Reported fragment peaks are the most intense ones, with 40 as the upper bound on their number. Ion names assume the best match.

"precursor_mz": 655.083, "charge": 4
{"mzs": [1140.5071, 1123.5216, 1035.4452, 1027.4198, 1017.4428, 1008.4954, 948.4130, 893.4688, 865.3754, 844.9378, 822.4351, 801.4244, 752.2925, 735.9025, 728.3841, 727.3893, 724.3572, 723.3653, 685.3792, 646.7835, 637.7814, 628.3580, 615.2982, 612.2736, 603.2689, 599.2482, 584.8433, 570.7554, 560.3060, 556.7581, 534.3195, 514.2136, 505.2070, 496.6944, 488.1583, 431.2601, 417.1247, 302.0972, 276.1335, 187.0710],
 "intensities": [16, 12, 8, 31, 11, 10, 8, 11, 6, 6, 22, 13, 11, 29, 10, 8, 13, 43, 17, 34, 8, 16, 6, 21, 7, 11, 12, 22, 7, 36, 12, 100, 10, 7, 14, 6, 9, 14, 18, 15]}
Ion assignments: y10²⁺ (534.32); y11²⁺ (584.84); y12²⁺ (628.36); y13²⁺ (685.38); y14²⁺ (735.90); y15²⁺ (801.42); y16²⁺ (844.94); b5 (615.30); b6 (728.38); y14-NH3²⁺ (727.39)
Possible sequences: {"KLEEDINSSMTNSTAASRPPVTLR": 0.90}
Formula: C108H185N33O40S; Theoretical neutral mass: 2616.3177 Da; Explained intensity: 19%; Source protein: Poly(rC)-binding protein 1 (Pcbp1, G3HXL1); Location: 78-101; Taxon: Cricetulus griseus; Peptide ends: one end was not made by the enzyme

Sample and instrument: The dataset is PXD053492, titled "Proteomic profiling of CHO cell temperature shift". The material is from Cricetulus griseus. Experimental condition: strain: CHO-K1 (monoclonal antibody producing); material: cells; medium: SFM-II; treatment: 37 °C (no shift). The sample was digested using trypsin. Tandem mass spectra were obtained on Orbitrap Eclipse by means of HCD fragmentation.